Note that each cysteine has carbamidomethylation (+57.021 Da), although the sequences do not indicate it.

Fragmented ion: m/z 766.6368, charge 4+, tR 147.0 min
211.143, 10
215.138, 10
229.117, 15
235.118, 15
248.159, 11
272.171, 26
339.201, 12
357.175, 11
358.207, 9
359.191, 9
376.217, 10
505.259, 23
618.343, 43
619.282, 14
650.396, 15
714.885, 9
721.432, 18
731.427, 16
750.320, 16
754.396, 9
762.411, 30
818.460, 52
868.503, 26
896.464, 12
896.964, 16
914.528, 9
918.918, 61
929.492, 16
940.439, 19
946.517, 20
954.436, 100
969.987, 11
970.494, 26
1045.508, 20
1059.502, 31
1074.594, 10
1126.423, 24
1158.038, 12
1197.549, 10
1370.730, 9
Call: GRFEEMCTDVLNRVEAPLQSLLEQTK - 90%
Modified residues: only the fixed ones; Formula: C130H215N37O44S2; Mass error: +0.5 ppm; Matched intensity: 60%; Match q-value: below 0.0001; Observed mass: 3062.518 Da
Explained peaks: 248.159 (y2+) | 376.217 (y3+) | 505.259 (y4+) | 618.343 (y5+) | 731.427 (y6+) | 818.460 (y7+) | 946.517 (y8+) | 619.282 (b5+) | 750.320 (b6+) | 1126.423 (b9+) | 918.918 (b15++) | 954.436 (b16++) | 1059.502 (b18++) | 358.207 (y3-H2O+) | 359.191 (y3-NH3+) | 929.492 (y8-NH3+) | 1158.038 (b20-H2O++) | 211.143 (int PL) | 339.201 (int PLQ)
Likely interfering peptide: DLQFGVEHGVDMVFASFIRK/3 at m/z 765.73, with 229.117 (b2+) | 357.175 (b3+) | 650.396 (y5+) | 721.432 (y6+) | 868.503 (y7+) | 1197.549 (b11+)

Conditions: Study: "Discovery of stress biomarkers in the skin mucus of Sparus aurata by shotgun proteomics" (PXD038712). Biological source: Sparus aurata. Recorded for this sample: material: skin mucus; treatment: hypoxia. Digestion enzyme: trypsin. Tandem mass spectra were obtained on Q Exactive.